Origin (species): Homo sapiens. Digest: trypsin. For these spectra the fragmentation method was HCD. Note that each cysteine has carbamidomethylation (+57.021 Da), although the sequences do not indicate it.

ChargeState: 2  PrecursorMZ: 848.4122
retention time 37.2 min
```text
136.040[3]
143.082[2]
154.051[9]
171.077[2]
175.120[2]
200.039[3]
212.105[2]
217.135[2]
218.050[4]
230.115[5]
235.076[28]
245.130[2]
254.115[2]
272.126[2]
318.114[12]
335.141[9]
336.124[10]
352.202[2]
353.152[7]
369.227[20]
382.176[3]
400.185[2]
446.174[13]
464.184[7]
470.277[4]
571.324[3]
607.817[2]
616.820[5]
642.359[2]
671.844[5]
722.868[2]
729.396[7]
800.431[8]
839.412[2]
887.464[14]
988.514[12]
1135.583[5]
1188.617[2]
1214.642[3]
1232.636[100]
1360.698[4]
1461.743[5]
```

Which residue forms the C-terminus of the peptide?
Arginine [R].

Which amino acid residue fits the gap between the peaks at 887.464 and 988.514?
The match is threonine (T): gap 101.050, residue mass 101.048.

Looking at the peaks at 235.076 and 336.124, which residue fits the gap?
They sit 101.048 apart, and that matches threonine (T) (residue mass 101.048).

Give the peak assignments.
1232.636 is y12; 235.076 is b2; 369.227 is y3; 887.464 is y9; 446.174 is b4-H2O; 988.514 is y10; 318.114 is b3-H2O; 336.124 is b3; 800.431 is y8; 729.396 is y7; 464.184 is b4; 1461.743 is y14; 671.844 is y13-H2O++; 1135.583 is y11; 616.820 is y12++; 230.115 is int(TQ); 1360.698 is y13; 470.277 is y4; 571.324 is y5; 272.126 is b3-CH4SO; 175.120 is y1; 642.359 is y6; 212.105 is int(TQ-H2O); 722.868 is y14-NH3++; 245.130 is int(PF); 839.412 is prec-H2O++; 171.077 is b2-CH4SO; 352.202 is y3-NH3; 607.817 is y12-H2O++; 400.185 is b4-CH4SO; 217.135 is int(PF-CO)

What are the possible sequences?
SM[Oxidation]TQPFTSASATTPPR - 0.99